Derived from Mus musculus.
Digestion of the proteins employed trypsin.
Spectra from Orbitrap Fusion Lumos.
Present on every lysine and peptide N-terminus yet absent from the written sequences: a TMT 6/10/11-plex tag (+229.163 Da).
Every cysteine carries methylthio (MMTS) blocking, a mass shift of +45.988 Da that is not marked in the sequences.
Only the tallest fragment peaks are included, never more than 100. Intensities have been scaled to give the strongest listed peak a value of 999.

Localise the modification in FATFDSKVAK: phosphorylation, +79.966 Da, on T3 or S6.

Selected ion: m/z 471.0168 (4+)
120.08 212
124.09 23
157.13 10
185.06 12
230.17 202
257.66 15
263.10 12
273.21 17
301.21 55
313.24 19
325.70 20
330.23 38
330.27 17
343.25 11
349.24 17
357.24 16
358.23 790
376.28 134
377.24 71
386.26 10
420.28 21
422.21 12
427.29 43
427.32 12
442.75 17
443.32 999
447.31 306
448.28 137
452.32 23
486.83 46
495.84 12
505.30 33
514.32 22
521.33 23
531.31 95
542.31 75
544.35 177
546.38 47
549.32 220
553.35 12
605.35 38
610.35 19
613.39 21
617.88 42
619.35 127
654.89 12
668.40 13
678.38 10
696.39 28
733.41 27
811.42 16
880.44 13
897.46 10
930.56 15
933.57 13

For b3 at 549.32, b4 at 696.39 and b5 at 811.42, S6 gives a match and placement on T3 gives none. The modification is on S6: FATFDS(+79.97)KVAK.

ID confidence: 0.99
Matched peaks:
120.08 immonium F
230.17 cleaved tag
263.10 int FD
349.24 a1
376.28 y1
377.24 b1
420.28 a2
447.31 y2
448.28 b2
452.32 y4(2+)
486.83 y5-H3PO4(2+)
521.33 a3
531.31 b3-H2O
544.35 y6-H3PO4(2+)
546.38 y3
549.32 b3
617.88 y7-H3PO4(2+)
619.35 b7-H3PO4(2+)
668.40 a4
678.38 b4-H2O
696.39 b4
811.42 b5
880.44 b6-H3PO4